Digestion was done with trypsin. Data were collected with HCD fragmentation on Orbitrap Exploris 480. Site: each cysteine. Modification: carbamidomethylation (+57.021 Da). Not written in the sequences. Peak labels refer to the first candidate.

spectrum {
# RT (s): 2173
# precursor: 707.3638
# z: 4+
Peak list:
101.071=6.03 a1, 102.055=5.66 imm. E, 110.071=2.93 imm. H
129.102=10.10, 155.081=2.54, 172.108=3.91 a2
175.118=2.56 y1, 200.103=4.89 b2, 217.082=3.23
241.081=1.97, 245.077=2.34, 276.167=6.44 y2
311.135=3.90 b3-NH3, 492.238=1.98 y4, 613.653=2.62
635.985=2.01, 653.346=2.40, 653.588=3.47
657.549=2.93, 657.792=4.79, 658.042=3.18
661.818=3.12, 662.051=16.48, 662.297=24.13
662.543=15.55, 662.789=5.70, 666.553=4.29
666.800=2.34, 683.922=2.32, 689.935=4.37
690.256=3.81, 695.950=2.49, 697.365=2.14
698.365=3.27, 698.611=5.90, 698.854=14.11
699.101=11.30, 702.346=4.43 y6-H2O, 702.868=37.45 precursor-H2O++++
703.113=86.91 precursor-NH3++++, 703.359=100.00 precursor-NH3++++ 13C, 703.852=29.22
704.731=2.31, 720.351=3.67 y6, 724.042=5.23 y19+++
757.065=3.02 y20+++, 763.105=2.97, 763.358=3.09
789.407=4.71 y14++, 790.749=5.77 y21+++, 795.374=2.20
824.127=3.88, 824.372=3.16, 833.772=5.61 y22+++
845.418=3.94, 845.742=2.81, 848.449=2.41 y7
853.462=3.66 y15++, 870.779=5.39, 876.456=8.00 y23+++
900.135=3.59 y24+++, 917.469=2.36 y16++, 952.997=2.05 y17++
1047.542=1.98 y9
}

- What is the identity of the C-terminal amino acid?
  Arginine, i.e. R.

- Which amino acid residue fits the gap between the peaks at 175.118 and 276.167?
  The two peaks differ by 101.049; this matches threonine (T), residue mass 101.048.

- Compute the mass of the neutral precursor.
  The expression (m/z − 1.00728) × 4 evaluates to 2825.426 Da.

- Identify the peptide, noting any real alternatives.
  QAQETVHQAQKETATKAQKDISETR (99%)

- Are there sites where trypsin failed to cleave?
  The enzyme failed to cut after K11, K16 and K19, giving a count of 3.

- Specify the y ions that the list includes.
  y1, y2, y4, y6, y7, y9, y14, y15, y16, y17, y19, y20, y21, y22, y23 and y24.